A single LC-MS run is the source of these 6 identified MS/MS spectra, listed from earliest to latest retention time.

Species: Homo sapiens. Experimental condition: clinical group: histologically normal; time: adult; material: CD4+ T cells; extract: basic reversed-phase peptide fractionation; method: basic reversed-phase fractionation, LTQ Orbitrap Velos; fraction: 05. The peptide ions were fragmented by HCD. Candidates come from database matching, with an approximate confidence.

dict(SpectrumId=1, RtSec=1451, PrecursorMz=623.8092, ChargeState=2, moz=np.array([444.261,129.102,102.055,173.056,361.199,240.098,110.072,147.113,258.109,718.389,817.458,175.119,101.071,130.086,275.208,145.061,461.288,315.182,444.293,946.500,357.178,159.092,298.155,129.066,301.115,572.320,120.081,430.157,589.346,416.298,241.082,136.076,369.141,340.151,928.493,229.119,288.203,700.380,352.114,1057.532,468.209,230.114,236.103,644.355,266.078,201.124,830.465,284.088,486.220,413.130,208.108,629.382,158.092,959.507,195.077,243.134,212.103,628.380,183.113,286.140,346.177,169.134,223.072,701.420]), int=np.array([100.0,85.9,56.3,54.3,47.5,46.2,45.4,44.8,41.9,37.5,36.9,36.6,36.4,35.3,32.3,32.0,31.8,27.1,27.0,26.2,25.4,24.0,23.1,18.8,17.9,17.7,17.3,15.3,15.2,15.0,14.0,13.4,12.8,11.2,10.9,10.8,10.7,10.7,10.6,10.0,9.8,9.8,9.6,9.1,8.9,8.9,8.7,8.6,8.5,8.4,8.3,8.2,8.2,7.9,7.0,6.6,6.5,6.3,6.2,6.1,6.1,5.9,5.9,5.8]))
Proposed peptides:
* [Carbamyl]-EQEVEQWKK, 99%
Formula: C54H83N15O19
Precursor mass error: +3.9 ppm
Bonds covered: 8 of 8
Source protein: Formin-like protein 1 (FMNL1, O95466)
Protein positions: 1001-1009
Peaks accounted for: {"147.113": "y1", "275.208": "y2", "461.288": "y3", "589.346": "y4", "718.389": "y5", "817.458": "y6", "946.500": "y7", "173.056": "b1", "301.115": "b2", "430.157": "b3", "129.102": "y1-H2O", "130.086": "y1-NH3", "444.261": "y3-NH3", "572.320": "y4-NH3", "700.380": "y5-H2O", "928.493": "y7-H2O", "1057.532": "y8-NH3", "284.088": "b2-NH3", "413.130": "b3-NH3", "145.061": "a1", "201.124": "int EV-CO", "229.119": "int EV", "230.114": "int QE-CO", "240.098": "int QE-H2O", "258.109": "int QE", "315.182": "int WK", "357.178": "int QEV", "486.220": "int QEVE", "101.071": "imm(Q)", "102.055": "imm(E)", "159.092": "imm(W)"}

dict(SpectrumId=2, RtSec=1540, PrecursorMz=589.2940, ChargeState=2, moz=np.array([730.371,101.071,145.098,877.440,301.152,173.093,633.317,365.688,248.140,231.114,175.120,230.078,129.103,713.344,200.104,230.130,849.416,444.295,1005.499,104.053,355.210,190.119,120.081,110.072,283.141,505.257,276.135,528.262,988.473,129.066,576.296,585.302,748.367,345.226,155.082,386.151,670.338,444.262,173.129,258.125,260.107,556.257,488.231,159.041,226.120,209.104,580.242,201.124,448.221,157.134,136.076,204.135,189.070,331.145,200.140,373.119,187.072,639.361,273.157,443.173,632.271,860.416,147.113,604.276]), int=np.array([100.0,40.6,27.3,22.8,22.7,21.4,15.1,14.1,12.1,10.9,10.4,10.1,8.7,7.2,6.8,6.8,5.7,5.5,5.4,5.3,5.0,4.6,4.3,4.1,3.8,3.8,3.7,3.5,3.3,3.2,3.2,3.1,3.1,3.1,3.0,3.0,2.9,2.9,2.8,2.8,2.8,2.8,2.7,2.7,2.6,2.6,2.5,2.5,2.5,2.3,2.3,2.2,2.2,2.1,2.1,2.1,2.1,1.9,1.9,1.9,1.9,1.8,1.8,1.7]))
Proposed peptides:
* TAQFPGAC[Carbamidomethyl]GLR, 99%
Formula: C50H80N16O15S
Precursor mass error: +2.1 ppm
Bonds covered: 8 of 10
Source protein: TAR DNA-binding protein 43 (TARDBP, Q13148)
Protein positions: 32-42
Peaks accounted for: {"175.120": "y1", "345.226": "y3", "505.257": "y4", "576.296": "y5", "633.317": "y6", "730.371": "y7", "365.688": "y7++", "877.440": "y8", "1005.499": "y9", "173.093": "b2", "301.152": "b3", "448.221": "b4", "488.231": "y4-NH3", "713.344": "y7-NH3", "860.416": "y8-NH3", "988.473": "y9-NH3", "155.082": "b2-H2O", "283.141": "b3-H2O", "145.098": "a2", "273.157": "a3", "129.066": "int GA", "200.104": "int AQ", "226.120": "int PGA", "248.140": "int QF-CO", "276.135": "int QF", "331.145": "int C[Carbamidomethyl]GL", "386.151": "int PGAC[Carbamidomethyl]", "443.173": "int PGAC[Carbamidomethyl]G", "556.257": "int PGAC[Carbamidomethyl]GL", "101.071": "imm(Q)", "120.081": "imm(F)"}

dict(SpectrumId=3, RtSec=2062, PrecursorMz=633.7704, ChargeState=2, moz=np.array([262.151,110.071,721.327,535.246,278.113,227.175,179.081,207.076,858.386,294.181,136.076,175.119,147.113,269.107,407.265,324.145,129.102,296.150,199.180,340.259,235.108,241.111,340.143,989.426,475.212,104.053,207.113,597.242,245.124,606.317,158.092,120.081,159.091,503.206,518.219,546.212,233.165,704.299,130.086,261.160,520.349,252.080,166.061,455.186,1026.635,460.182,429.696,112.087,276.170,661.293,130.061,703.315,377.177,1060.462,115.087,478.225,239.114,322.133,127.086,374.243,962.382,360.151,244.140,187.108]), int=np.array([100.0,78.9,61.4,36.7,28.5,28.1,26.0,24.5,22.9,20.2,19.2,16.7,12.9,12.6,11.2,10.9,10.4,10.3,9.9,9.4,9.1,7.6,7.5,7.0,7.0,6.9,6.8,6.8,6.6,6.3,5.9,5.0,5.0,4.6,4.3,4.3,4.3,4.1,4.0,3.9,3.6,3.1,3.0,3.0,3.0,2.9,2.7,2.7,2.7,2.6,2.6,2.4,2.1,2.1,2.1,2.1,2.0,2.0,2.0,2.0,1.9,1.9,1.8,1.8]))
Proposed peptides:
* [Carbamyl]-YAMHWGTDSR, 99%
Formula: C54H75N17O17S
Precursor mass error: +1.2 ppm
Bonds covered: 9 of 9
Peaks accounted for: {"175.119": "y1", "262.151": "y2", "377.177": "y3", "478.225": "y4", "535.246": "y5", "721.327": "y6", "858.386": "y7", "429.696": "y7++", "989.426": "y8", "1060.462": "y9", "207.076": "b1", "278.113": "b2", "546.212": "b4", "158.092": "y1-NH3", "244.140": "y2-H2O", "245.124": "y2-NH3", "360.151": "y3-NH3", "518.219": "y5-NH3", "703.315": "y6-H2O", "704.299": "y6-NH3", "179.081": "a1", "241.111": "int MH-CO", "269.107": "int MH", "296.150": "int HW-CO", "324.145": "int HW", "340.143": "int AMH", "455.186": "int MHW", "460.182": "int WGTD", "104.053": "imm(M)", "110.071": "imm(H)", "112.087": "imm(R-NH3)", "136.076": "imm(Y)", "159.091": "imm(W)"}

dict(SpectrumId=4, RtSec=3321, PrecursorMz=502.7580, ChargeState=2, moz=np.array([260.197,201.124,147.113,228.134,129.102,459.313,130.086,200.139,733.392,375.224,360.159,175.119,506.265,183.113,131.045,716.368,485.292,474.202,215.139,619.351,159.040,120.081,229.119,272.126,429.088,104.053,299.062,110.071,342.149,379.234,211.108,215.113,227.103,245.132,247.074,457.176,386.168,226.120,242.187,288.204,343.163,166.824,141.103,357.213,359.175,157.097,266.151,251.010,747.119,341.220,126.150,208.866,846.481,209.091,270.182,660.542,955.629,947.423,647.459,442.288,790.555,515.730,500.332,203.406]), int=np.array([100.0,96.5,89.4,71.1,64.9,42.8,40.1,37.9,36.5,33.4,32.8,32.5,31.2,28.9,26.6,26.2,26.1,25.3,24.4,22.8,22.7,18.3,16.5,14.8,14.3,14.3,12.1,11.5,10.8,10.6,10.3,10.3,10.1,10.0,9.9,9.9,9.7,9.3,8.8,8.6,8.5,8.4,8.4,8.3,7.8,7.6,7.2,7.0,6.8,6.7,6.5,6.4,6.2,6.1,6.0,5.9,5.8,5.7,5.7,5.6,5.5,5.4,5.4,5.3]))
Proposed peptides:
* [Carbamyl]-DLNLMDIK, 90%
* [Carbamyl]-DLNIMDIK, 5%
Mass alone cannot separate the I and L versions.
Formula: C42H73N11O15S
Precursor mass error: +0.6 ppm
Bonds covered: 7 of 7
Peaks accounted for for the first candidate: {"147.113": "y1", "260.197": "y2", "375.224": "y3", "506.265": "y4", "619.351": "y5", "733.392": "y6", "846.481": "y7", "159.040": "b1", "272.126": "b2", "386.168": "b3", "129.102": "y1-H2O", "130.086": "y1-NH3", "242.187": "y2-H2O", "357.213": "y3-H2O", "716.368": "y6-NH3", "131.045": "a1", "341.220": "int LNL", "359.175": "int NLM", "360.159": "int LMD", "474.202": "int NLMD", "104.053": "imm(M)"}

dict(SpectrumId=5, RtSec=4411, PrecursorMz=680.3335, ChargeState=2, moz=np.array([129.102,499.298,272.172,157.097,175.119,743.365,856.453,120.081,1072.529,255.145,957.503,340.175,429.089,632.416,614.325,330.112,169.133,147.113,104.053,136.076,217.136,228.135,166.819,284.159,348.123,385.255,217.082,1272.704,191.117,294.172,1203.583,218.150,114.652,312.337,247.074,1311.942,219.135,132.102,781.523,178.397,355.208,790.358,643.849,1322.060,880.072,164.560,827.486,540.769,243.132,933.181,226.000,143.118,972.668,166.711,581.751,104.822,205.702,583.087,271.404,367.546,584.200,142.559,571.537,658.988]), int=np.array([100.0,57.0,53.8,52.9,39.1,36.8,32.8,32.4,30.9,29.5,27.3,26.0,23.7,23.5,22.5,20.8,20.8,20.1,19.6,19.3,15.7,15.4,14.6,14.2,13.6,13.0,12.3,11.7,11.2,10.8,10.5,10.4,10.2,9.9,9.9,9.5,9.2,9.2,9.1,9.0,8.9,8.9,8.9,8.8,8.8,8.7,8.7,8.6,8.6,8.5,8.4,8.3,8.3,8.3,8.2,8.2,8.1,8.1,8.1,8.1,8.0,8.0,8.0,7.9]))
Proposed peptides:
* [Carbamyl]-LMDTLEDNIPR, 99%
Formula: C56H94N16O21S
Precursor mass error: +1.8 ppm
Bonds covered: 10 of 10
Source protein: Host cell factor 1 (HCFC1, P51610)
Protein positions: 310-320
Peaks accounted for: {"175.119": "y1", "272.172": "y2", "385.255": "y3", "499.298": "y4", "614.325": "y5", "743.365": "y6", "856.453": "y7", "957.503": "y8", "1072.529": "y9", "157.097": "b1", "255.145": "y2-NH3", "129.102": "a1", "217.082": "int DT", "228.135": "int NI", "243.132": "int LE", "247.074": "int MD", "330.112": "int MDT-H2O", "348.123": "int MDT", "104.053": "imm(M)"}

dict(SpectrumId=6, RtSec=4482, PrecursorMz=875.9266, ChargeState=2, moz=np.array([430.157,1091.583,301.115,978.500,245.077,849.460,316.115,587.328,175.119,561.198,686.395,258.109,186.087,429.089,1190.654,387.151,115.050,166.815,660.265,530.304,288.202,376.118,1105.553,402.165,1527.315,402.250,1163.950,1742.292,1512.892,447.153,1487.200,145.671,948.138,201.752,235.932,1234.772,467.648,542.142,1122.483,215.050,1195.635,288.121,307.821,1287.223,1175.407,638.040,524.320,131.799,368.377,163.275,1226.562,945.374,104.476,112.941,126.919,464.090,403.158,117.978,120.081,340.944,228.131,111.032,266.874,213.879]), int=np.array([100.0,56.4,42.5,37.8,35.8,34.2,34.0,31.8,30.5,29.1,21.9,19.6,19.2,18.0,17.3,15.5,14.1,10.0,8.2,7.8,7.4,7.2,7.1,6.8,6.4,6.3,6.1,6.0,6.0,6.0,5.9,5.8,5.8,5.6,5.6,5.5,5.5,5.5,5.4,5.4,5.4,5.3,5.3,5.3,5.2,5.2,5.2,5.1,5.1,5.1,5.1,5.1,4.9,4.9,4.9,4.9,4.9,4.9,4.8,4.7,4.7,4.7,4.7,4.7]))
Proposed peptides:
* [Carbamyl]-AADEMVIEYVGQNIR, 99%
Formula: C74H119N21O26S
Precursor mass error: +1.7 ppm
Bonds covered: 14 of 14
Peaks accounted for: {"175.119": "y1", "288.202": "y2", "402.250": "y3", "530.304": "y4", "587.328": "y5", "686.395": "y6", "849.460": "y7", "978.500": "y8", "1091.583": "y9", "1190.654": "y10", "115.050": "b1", "186.087": "b2", "301.115": "b3", "430.157": "b4", "561.198": "b5", "660.265": "b6", "402.165": "a4", "245.077": "int DE", "316.115": "int ADE", "376.118": "int DEM", "447.153": "int ADEM"}